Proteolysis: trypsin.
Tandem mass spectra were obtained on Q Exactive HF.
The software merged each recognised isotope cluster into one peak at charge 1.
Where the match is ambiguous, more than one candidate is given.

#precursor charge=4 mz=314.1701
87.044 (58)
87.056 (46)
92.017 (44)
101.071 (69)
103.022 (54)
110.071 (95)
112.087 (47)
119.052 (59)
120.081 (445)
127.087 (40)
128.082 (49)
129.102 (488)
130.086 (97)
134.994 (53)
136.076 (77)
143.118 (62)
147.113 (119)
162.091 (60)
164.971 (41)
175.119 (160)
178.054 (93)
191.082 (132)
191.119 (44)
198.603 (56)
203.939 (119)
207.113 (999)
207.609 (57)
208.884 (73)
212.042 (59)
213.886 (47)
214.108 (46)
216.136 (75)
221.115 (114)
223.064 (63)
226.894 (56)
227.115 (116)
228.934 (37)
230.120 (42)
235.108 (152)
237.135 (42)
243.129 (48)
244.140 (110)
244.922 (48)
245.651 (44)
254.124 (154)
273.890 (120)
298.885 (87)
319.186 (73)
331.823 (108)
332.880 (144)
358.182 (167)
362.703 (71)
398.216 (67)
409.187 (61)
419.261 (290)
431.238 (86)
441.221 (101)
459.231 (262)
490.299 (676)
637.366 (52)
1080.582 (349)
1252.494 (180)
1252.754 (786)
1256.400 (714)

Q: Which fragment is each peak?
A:
147.113 → y1+ +K
419.261 → y4+ +GSK
490.299 → y5+ +A
245.651 → y5++
637.366 → y6+ +F
319.186 → y6++
362.703 → y7++ +S
244.140 → b2+ +SR
358.182 → b3+ +N
459.231 → b4+ +T
230.120 → b4++
129.102 → y1-H2O+
130.086 → y1-NH3+
227.115 → b2-NH3+
441.221 → b4-H2O+
221.115 → b4-H2O++
431.238 → a4+
87.056 → immonium N
112.087 → immonium R-NH3
120.081 → immonium F

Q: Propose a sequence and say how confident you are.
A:
* SRNTASFAGSKK [secure, 99%]

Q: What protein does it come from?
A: Nuclear localization sequence-binding protein (NSR1, P27476, Saccharomyces cerevisiae), residues 400 to 411.

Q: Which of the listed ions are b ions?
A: b2, b3 and b4.

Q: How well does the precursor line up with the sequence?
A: The calculated value is m/z 314.1704, and the resulting error is -0.9 ppm.